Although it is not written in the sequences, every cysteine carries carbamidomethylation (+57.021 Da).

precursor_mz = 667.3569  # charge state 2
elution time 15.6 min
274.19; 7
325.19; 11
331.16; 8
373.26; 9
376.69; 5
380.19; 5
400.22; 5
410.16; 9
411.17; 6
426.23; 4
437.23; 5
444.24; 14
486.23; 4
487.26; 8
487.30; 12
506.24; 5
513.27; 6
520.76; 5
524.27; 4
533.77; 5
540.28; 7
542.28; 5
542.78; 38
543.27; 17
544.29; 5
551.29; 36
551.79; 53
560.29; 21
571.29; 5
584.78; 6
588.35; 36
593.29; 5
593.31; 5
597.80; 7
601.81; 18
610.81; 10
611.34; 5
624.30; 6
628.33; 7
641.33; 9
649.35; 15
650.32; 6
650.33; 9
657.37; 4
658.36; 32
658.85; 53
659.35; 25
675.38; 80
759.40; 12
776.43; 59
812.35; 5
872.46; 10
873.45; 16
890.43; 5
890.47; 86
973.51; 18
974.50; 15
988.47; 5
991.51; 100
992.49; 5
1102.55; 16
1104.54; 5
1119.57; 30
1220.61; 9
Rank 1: LTQTNTSTNVVR
Probability correct: 99%
Modifications: none | Molecular formula: C54H96N18O21 | Error: -0.4 ppm | Bonds covered: 10 of 11 | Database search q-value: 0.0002 | Order taken from the database: V11-R12
Assignments:
274.19; 7 "y2"
325.19; 11 "b3-H2O"
331.16; 8 "TQT internal"
373.26; 9 "y3"
376.69; 5 "?"
380.19; 5 "?"
400.22; 5 "?"
410.16; 9 "?"
411.17; 6 "?"
426.23; 4 "b4-H2O"
437.23; 5 "?"
444.24; 14 "b4"
486.23; 4 "?"
487.26; 8 "y9-H2O²⁺"
487.30; 12 "y4"
506.24; 5 "?"
513.27; 6 "?"
520.76; 5 "?"
524.27; 4 "?"
533.77; 5 "?"
540.28; 7 "b5-H2O"
542.28; 5 "?"
542.78; 38 "?"
543.27; 17 "?"
544.29; 5 "?"
551.29; 36 "y10-H2O²⁺"
551.79; 53 "?"
560.29; 21 "y10²⁺"
571.29; 5 "?"
584.78; 6 "?"
588.35; 36 "y5"
593.29; 5 "?"
593.31; 5 "?"
597.80; 7 "?"
601.81; 18 "y11-H2O²⁺"
610.81; 10 "y11²⁺"
611.34; 5 "?"
624.30; 6 "?"
628.33; 7 "?"
641.33; 9 "b6-H2O"
649.35; 15 "?"
650.32; 6 "?"
650.33; 9 "?"
657.37; 4 "y6-H2O"
658.36; 32 "prec-H2O²⁺"
658.85; 53 "prec-NH3²⁺"
659.35; 25 "b6"
675.38; 80 "y6"
759.40; 12 "y7-NH3"
776.43; 59 "y7"
812.35; 5 "?"
872.46; 10 "y8-H2O"
873.45; 16 "y8-NH3"
890.43; 5 "?"
890.47; 86 "y8"
973.51; 18 "y9-H2O"
974.50; 15 "y9-NH3"
988.47; 5 "?"
991.51; 100 "y9"
992.49; 5 "?"
1102.55; 16 "y10-NH3"
1104.54; 5 "?"
1119.57; 30 "y10"
1220.61; 9 "y11"

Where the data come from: Sample organism: Adineta vaga. Sample details: material: whole animal soluble protein extract. Proteins were cut into peptides with trypsin. Instrument of acquisition: timsTOF Pro.